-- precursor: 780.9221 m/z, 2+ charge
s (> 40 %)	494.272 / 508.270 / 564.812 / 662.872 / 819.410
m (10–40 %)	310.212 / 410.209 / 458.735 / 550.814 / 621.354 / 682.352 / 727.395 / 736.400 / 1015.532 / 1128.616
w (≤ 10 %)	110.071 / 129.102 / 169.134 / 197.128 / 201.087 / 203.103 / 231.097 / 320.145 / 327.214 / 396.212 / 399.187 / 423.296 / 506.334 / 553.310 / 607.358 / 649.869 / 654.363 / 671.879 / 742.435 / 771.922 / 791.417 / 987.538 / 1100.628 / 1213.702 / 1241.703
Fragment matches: 320.145 = y3 +TEA | 742.435 = y7 | 327.214 = b3 +RVA | 553.310 = b5 +PE | 682.352 = b6 +E | 819.410 = b7 +H | 410.209 = b7++ | 458.735 = b8++ +P | 1015.532 = b9 +V | 508.270 = b9++ | 1128.616 = b10 +L | 564.812 = b10++ | 1241.703 = b11 +L | 621.354 = b11++ | 671.879 = b12++ +T | 736.400 = b13++ +E | 201.087 = y2-H2O | 662.872 = b12-H2O++ | 727.395 = b13-H2O++ | 791.417 = a7 | 987.538 = a9 | 1100.628 = a10 | 1213.702 = a11 | 771.922 = prec-H2O++ | 169.134 = internal-PV-CO | 197.128 = internal-PV | 203.103 = internal-TE-CO | 231.097 = internal-TE | 310.212 = internal-PVL | 423.296 = internal-PVLL | 110.071 = imm. H
Assignment: RVAPEEHPVLLTEA [very high]
Chemical formula: C69H113N19O22; Precursor error: -0.7 ppm; Explained intensity: 87%; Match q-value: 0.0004; Residues the ladder does not order: R1-A3, P4-E5

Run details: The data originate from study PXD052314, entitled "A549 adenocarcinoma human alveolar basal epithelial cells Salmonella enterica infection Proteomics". Species listed for the study: Escherichia coli and Homo sapiens. Experimental condition: strain: A549; material: cells. No enzymatic digestion preceded the measurement of these peptides. Which instrument and fragmentation? Orbitrap Exploris 480 and HCD.